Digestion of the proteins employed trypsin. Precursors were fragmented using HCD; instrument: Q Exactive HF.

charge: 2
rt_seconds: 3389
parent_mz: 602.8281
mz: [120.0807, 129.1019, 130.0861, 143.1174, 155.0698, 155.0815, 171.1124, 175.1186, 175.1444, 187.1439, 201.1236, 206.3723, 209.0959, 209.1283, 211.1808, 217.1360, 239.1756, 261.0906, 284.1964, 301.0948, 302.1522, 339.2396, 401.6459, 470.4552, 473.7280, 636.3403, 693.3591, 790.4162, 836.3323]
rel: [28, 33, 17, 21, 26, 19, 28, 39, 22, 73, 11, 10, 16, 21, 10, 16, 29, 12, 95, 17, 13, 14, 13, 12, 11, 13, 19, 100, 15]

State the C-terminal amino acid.
Arginine (R).

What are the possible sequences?
LGIMPGFGGTVR 99%

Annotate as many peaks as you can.
790.42 is y8, 284.20 is b3, 175.12 is y1, 171.11 is b2, 120.08 is immonium F, 143.12 is a2, 155.08 is PG internal, 693.36 is y7, 302.15 is GIM internal, 636.34 is y6, 201.12 is TV internal